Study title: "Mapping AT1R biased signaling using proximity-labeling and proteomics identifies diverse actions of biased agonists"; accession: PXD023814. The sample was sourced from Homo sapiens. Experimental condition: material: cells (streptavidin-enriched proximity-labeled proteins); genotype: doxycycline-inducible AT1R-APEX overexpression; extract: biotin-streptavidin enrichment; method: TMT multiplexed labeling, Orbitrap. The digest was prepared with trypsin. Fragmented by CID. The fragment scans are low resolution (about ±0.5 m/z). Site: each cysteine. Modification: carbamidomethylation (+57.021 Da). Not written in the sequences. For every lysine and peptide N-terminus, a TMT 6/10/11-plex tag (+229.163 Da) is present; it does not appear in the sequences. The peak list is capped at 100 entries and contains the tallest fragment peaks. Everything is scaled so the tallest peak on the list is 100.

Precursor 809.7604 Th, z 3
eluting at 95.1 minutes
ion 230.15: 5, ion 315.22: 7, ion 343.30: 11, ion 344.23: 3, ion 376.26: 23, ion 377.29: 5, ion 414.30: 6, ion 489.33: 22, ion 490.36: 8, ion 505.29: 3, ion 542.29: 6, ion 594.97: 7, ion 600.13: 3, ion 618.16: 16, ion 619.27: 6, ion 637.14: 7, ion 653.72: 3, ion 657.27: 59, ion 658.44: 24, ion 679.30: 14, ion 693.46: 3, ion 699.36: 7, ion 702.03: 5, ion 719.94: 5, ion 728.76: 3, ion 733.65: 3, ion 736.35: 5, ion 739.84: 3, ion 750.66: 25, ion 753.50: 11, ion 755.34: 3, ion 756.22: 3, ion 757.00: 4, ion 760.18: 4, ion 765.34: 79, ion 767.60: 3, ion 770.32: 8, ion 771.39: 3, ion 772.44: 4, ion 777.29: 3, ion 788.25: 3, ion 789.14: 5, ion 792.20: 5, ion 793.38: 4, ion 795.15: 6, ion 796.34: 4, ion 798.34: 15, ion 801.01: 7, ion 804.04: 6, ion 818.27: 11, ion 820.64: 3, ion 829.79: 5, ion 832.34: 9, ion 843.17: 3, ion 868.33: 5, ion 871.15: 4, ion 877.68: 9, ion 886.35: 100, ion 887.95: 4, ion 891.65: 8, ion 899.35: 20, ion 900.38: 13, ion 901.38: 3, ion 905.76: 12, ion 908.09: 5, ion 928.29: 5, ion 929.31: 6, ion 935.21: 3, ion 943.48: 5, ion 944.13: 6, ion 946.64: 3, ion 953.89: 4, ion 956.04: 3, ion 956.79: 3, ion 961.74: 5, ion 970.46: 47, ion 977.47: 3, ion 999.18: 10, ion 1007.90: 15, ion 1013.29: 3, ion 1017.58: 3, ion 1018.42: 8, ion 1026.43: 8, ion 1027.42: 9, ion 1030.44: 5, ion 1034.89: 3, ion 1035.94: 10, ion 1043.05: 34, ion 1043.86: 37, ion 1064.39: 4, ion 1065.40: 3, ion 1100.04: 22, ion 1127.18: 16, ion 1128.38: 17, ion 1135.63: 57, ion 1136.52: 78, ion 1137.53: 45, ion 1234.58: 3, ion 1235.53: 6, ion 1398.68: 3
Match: unknown